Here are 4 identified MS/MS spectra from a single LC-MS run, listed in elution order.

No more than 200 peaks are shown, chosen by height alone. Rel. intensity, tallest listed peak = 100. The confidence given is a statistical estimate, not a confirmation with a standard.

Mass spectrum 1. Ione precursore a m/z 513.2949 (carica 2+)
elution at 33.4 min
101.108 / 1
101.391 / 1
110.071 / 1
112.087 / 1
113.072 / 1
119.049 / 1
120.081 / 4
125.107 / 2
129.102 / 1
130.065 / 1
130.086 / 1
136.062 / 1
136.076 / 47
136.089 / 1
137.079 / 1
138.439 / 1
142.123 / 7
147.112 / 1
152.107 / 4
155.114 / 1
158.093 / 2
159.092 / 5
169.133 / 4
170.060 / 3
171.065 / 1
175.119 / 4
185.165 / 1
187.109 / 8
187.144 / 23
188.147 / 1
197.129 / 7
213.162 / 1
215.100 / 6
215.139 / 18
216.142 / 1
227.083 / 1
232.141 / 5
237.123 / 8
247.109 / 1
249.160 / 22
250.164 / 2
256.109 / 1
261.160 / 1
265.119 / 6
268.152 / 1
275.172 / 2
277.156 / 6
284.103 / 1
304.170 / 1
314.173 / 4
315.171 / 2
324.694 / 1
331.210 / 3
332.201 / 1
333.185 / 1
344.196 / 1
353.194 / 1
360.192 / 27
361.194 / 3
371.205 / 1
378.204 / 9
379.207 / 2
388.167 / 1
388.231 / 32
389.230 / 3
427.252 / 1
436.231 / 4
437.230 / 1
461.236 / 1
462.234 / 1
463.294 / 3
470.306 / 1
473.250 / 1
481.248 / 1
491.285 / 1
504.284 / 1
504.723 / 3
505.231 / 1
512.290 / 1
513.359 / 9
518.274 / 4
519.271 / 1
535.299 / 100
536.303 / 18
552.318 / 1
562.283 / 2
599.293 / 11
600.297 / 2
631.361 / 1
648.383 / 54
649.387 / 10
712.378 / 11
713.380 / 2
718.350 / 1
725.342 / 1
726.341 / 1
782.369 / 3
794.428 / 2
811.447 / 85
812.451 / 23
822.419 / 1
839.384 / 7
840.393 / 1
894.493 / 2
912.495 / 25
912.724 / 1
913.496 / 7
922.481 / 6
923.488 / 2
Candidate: LTYIFGVGR (very high, 99%)
Precursor error: +4.6 ppm | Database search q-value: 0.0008 | Termini: one end was not made by the enzyme
Assigned peaks: 175.119: y1; 232.141: y2; 331.210: y3; 388.231: y4; 535.299: y5; 268.152: y5++; 648.383: y6; 324.694: y6++; 811.447: y7; 912.495: y8; 215.139: b2; 378.204: b3; 491.285: b4; 158.093: y1-NH3; 371.205: y4-NH3; 518.274: y5-NH3; 631.361: y6-NH3; 794.428: y7-NH3; 894.493: y8-H2O; 197.129: b2-H2O; 360.192: b3-H2O; 187.144: a2; 463.294: a4; 504.284: precursor-H2O++; 237.123: internal TY-CO; 247.109: internal TY-H2O; 249.160: internal YI-CO; 261.160: internal IF; 265.119: internal TY; 277.156: internal YI; 481.248: internal YIFG; 112.087: immonium R-NH3; 120.081: immonium F; 136.076: immonium Y; 137.079: immonium Y M+1; 188.147: a2 M+1; 216.142: b2 M+1; 250.164: internal YI-CO M+1; 361.194: b3-H2O M+1; 379.207: b3 M+1; 389.230: y4 M+1; 536.303: y5 M+1; 649.387: y6 M+1; 812.451: y7 M+1; 913.496: y8 M+1

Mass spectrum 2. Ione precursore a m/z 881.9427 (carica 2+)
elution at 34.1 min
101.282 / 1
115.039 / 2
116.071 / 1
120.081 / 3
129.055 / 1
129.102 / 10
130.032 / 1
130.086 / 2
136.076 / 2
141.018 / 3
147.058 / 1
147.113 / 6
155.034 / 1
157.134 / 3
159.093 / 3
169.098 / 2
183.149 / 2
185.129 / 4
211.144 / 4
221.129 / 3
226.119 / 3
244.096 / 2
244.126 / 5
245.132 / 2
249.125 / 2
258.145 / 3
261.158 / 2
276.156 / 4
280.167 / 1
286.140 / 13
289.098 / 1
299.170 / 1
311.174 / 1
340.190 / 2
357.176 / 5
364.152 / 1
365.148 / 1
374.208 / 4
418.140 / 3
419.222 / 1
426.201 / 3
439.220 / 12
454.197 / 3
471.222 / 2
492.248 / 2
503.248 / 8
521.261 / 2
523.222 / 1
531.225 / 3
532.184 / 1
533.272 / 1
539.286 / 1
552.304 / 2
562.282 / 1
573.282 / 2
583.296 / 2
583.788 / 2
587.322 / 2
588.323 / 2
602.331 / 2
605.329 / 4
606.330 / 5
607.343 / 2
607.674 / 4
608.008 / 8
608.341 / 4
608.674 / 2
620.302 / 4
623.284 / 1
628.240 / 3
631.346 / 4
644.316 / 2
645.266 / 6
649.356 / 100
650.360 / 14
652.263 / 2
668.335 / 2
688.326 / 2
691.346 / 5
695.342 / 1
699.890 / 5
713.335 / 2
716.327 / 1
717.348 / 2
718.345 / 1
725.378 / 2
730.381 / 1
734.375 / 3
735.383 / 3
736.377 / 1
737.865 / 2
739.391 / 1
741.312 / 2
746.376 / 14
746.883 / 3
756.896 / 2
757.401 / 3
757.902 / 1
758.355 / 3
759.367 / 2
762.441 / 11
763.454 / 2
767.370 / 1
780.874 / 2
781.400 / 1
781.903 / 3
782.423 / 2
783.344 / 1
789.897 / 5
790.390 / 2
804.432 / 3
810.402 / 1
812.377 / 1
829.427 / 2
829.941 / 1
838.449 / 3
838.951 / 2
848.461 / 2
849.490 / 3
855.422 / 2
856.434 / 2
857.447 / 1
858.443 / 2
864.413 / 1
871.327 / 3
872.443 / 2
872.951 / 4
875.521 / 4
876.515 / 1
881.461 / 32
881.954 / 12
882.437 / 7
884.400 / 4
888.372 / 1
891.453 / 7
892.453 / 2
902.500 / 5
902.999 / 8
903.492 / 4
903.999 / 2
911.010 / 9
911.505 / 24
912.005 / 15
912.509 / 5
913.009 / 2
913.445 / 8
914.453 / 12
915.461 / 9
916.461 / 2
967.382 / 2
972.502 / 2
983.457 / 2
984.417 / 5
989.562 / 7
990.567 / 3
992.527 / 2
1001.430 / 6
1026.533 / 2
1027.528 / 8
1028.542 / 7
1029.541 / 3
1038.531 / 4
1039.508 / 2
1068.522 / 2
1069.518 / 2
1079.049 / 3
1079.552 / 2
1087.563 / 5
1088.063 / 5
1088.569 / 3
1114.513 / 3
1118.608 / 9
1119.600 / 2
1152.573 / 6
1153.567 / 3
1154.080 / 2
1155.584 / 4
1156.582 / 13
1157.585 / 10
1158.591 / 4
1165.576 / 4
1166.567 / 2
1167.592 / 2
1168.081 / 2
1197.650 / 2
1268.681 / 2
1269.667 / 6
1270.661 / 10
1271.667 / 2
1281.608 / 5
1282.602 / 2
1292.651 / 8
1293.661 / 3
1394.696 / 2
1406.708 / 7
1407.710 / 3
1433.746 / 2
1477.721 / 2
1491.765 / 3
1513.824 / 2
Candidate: GDLANC[+71.0371]ENLIPLYEK (high, 90%)
Assigned peaks: 147.113: y1; 276.156: y2; 439.220: y3; 552.304: y4; 649.356: y5; 762.441: y6; 875.521: y7; 989.562: y8; 1118.608: y9; 1292.651: y10; 1406.708: y11; 1477.721: y12; 286.140: b3; 357.176: b4; 471.222: b5; 645.266: b6; 1001.430: b9; 1114.513: b10; 129.102: y1-H2O; 130.086: y1-NH3; 631.346: y5-H2O; 695.342: y11-NH3++; 454.197: b5-NH3; 628.240: b6-NH3; 871.327: b8-NH3; 984.417: b9-NH3; 258.145: a3; 299.170: internal LAN; 374.208: internal PLY; 418.140: internal NC[+71.0371]E; 503.248: internal PLYE; 531.225: internal C[+71.0371]ENL; 532.184: internal NC[+71.0371]EN; 136.076: immonium Y; 650.360: y5 M+1; 990.567: y8 M+1; 1293.661: y10 M+1; 1407.710: y11 M+1

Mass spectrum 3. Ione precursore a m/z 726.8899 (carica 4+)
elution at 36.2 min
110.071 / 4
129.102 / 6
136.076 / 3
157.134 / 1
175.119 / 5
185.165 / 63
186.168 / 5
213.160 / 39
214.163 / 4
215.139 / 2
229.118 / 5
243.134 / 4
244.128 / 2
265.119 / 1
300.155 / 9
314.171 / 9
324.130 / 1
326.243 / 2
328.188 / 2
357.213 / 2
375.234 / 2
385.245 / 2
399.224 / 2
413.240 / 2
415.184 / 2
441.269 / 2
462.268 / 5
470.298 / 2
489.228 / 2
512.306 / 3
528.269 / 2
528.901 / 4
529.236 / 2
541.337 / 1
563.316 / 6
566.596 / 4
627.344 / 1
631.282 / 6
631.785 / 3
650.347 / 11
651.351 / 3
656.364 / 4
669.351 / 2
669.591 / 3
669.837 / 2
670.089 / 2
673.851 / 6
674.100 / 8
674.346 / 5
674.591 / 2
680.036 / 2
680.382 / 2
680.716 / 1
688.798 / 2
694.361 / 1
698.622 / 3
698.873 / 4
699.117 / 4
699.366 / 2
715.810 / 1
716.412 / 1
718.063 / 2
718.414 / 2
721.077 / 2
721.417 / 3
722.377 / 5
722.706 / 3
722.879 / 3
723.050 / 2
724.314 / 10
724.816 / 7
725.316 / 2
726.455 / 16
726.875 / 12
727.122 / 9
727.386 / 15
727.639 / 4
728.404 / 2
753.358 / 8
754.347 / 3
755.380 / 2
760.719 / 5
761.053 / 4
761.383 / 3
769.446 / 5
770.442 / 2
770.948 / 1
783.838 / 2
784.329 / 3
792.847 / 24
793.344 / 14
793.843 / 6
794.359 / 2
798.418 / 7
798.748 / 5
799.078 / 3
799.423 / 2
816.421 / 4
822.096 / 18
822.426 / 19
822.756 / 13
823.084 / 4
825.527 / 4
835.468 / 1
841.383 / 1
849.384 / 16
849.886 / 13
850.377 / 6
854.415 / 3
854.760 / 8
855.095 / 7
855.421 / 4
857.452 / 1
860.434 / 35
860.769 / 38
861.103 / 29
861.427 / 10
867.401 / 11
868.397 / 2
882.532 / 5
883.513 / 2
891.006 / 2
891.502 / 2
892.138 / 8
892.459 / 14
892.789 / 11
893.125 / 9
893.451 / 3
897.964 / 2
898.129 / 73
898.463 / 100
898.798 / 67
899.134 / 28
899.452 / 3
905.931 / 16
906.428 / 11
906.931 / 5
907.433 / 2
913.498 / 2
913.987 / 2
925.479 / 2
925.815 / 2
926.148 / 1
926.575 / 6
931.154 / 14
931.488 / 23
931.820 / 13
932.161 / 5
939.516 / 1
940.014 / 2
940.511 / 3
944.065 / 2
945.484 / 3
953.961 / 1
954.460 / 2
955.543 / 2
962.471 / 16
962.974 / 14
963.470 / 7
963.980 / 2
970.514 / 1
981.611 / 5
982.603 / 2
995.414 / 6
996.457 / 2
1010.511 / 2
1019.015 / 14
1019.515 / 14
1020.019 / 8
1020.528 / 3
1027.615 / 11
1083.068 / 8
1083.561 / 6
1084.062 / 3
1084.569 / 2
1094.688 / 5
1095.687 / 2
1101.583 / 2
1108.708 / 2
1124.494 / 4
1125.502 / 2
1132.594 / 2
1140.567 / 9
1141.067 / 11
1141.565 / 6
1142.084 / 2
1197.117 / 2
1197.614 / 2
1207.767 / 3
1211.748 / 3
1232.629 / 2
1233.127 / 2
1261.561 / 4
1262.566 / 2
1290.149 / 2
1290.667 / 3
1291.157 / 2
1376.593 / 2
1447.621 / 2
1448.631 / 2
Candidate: IVIDALDKLLILHADHEQNCSTSTVR (high, 90%)
Assigned peaks: 175.119: y1; 375.234: y3; 462.268: y4; 563.316: y5; 650.347: y6; 753.358: y7; 867.401: y8; 1124.494: y10; 1261.561: y11; 631.282: y11++; 1376.593: y12; 688.798: y12++; 1447.621: y13; 724.314: y13++; 792.847: y14++; 528.901: y14+++; 849.384: y15++; 566.596: y15+++; 905.931: y16++; 962.471: y17++; 1019.015: y18++; 1083.068: y19++; 722.377: y19+++; 1140.567: y20++; 760.719: y20+++; 1197.117: y21++; 798.418: y21+++; 1232.629: y22++; 822.096: y22+++; 1290.149: y23++; 860.434: y23+++; 898.129: y24+++; 673.851: y24++++; 931.154: y25+++; 213.160: b2; 326.243: b3; 441.269: b4; 512.306: b5; 1094.688: b10; 1207.767: b11; 955.543: b17++; 718.063: b19+++; 850.377: y8-NH3; 489.228: y9-H2O++; 715.810: y13-NH3++; 783.838: y14-H2O++; 784.329: y14-NH3++; 953.961: y17-NH3++; 1010.511: y18-NH3++; 185.165: a2; 229.118: internal ID; 244.128: internal DK; 300.155: internal IDA; 324.130: internal HAD; 328.188: internal VID; 357.213: internal LDK; 399.224: internal VIDA; 413.240: internal IDAL; 415.184: internal DALD; 470.298: internal LDKL; 110.071: immonium H; 186.168: a2 M+1; 214.163: b2 M+1; 529.236: y14+++ M+1; 631.785: y11++ M+1; 651.351: y6 M+1; 674.100: y24++++ M+1; 674.346: y24++++ M+2; 722.706: y19+++ M+1; 724.816: y13++ M+1; 725.316: y13++ M+2; 761.053: y20+++ M+1; 761.383: y20+++ M+2; 793.344: y14++ M+1; 793.843: y14++ M+2; 798.748: y21+++ M+1; 799.078: y21+++ M+2; 822.426: y22+++ M+1; 822.756: y22+++ M+2; 823.084: y22+++ M+3; 849.886: y15++ M+1; 860.769: y23+++ M+1; 861.103: y23+++ M+2; 868.397: y8 M+1; 898.463: y24+++ M+1; 898.798: y24+++ M+2; 899.134: y24+++ M+3; 906.428: y16++ M+1; 906.931: y16++ M+2; 907.433: y16++ M+3; 931.488: y25+++ M+1; 931.820: y25+++ M+2; 932.161: y25+++ M+3; 954.460: y17-NH3++ M+1; 962.974: y17++ M+1; 963.470: y17++ M+2; 963.980: y17++ M+3; 1019.515: y18++ M+1; 1020.019: y18++ M+2; 1020.528: y18++ M+3; 1083.561: y19++ M+1; 1084.062: y19++ M+2; 1084.569: y19++ M+3; 1095.687: b10 M+1; 1125.502: y10 M+1; 1141.067: y20++ M+1; 1141.565: y20++ M+2; 1197.614: y21++ M+1; 1233.127: y22++ M+1; 1262.566: y11 M+1; 1448.631: y13 M+1

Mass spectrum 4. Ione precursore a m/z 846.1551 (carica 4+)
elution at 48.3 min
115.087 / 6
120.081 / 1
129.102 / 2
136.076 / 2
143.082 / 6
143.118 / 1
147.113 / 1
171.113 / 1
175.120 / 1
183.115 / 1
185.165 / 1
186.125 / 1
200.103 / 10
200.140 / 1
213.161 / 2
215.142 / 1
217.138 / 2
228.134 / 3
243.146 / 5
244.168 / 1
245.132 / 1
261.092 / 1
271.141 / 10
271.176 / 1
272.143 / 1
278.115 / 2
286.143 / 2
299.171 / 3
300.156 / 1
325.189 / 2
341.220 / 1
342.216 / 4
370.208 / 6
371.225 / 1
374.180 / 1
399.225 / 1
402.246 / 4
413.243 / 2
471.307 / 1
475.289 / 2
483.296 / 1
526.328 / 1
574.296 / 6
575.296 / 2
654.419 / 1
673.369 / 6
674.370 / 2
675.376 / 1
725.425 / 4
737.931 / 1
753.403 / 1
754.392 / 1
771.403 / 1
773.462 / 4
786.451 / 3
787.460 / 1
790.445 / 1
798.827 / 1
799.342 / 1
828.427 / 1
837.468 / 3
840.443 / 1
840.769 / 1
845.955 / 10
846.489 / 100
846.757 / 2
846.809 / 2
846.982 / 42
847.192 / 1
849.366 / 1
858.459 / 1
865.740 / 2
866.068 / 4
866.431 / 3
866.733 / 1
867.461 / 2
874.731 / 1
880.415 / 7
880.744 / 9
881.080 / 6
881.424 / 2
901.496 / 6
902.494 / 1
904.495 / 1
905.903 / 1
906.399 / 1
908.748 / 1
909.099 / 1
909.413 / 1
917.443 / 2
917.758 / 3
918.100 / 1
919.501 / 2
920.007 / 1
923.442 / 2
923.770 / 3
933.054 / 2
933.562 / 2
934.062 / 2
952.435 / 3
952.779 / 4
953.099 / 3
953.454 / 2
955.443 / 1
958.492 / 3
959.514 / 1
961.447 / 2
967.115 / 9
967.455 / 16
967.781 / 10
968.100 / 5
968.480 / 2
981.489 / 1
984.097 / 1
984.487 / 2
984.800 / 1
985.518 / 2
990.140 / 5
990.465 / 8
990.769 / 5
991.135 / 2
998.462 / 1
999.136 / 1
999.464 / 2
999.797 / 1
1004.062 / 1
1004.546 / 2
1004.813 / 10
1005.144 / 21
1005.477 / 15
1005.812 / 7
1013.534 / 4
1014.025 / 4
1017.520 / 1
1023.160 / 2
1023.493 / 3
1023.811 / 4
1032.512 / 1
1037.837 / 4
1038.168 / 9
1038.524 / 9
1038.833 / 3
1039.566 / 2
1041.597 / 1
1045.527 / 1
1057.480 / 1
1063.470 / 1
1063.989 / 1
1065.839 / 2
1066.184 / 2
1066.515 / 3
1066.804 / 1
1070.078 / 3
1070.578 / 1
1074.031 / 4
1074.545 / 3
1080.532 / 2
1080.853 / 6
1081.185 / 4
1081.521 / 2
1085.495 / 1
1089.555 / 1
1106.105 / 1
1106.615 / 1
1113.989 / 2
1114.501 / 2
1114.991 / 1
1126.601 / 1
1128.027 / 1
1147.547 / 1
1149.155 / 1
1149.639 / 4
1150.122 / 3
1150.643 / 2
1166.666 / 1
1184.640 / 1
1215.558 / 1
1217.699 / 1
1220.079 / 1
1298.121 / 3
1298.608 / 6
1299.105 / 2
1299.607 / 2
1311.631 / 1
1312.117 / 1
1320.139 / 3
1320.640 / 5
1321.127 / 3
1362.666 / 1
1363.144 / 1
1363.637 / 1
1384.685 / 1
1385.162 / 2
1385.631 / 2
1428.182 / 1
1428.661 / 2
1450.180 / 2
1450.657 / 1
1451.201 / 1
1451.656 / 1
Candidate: AAGAVIMEPIMKMEVLTPEENMGDIVGDLNR, carrying a calcium ion in place of two protons (+37.947 Da) at an undetermined site (high, 90%)
Assigned peaks: 175.120: y1; 402.246: y3; 574.296: y5; 673.369: y6; 786.451: y7; 901.496: y8; 958.492: y9; 1089.555: y10; 798.827: y14++; 849.366: y15++; 905.903: y16++; 955.443: y17++; 1085.495: y19++; 1320.139: y23++; 880.415: y23+++; 923.442: y24+++; 1450.180: y25++; 967.115: y25+++; 1004.813: y26+++; 1037.837: y27+++; 1080.532: y29+++; 143.082: b2; 200.103: b3; 271.141: b4; 370.208: b5; 483.296: b6; 840.443: b9; 1298.608: b24++; 1311.631: y23-NH3++; 115.087: a2; 243.146: a4; 342.216: a5; 228.134: internal GAV; 286.143: internal GDI; 341.220: internal GAVI; 374.180: internal IME; 272.143: b4 M+1; 575.296: y5 M+1; 674.370: y6 M+1; 675.376: y6 M+2; 787.460: y7 M+1; 880.744: y23+++ M+1; 881.080: y23+++ M+2; 902.494: y8 M+1; 906.399: y16++ M+1; 923.770: y24+++ M+1; 967.455: y25+++ M+1; 967.781: y25+++ M+2; 1005.144: y26+++ M+1; 1005.477: y26+++ M+2; 1005.812: y26+++ M+3; 1038.168: y27+++ M+1; 1299.105: b24++ M+1; 1299.607: b24++ M+2; 1320.640: y23++ M+1

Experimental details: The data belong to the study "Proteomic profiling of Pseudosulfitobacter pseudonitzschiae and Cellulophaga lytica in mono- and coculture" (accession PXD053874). The study's record names Cellulophaga lytica and Pseudosulfitobacter pseudonitzschiae. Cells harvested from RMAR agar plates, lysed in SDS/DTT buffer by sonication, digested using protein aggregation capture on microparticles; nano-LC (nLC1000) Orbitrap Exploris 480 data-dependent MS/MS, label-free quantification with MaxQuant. Sample details: material: cells from agar colonies; medium: RMAR agar (1.2% agar). Proteins were digested with trypsin. The instrument was Orbitrap Exploris 480, and the fragmentation method was HCD.